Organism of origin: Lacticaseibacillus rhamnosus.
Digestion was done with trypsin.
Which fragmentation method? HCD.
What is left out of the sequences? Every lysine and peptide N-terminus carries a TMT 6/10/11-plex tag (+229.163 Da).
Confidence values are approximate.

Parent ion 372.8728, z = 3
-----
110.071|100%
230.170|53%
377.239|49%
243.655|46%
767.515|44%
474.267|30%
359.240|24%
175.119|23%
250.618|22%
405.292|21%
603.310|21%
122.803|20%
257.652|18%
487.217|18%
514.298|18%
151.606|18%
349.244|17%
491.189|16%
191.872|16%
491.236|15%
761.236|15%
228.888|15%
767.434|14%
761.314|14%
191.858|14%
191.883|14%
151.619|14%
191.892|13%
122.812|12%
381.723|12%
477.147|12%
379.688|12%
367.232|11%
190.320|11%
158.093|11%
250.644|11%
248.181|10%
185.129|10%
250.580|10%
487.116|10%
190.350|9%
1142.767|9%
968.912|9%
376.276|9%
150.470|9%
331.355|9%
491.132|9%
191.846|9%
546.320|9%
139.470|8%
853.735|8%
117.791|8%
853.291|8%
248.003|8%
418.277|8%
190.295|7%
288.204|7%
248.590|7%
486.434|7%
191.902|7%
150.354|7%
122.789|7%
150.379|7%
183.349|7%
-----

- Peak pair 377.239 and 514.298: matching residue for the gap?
  Observed difference: 137.059. Matching residue: histidine (H). Residue mass: 137.059.

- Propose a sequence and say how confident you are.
  FHEDALR
Match probability: 99%

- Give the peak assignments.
  175.119 is y1, 288.204 is y2, 359.240 is y3, 474.267 is y4, 603.310 is y5, 377.239 is b1, 514.298 is b2, 257.652 is b2++, 379.688 is b4++, 158.093 is y1-NH3, 349.244 is a1, 110.071 is H immonium, 230.170 is whole tag

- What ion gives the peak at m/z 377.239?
  m/z 377.239: b1, the first residue (F), charge 1+.

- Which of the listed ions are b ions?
  b1, b2 and b4.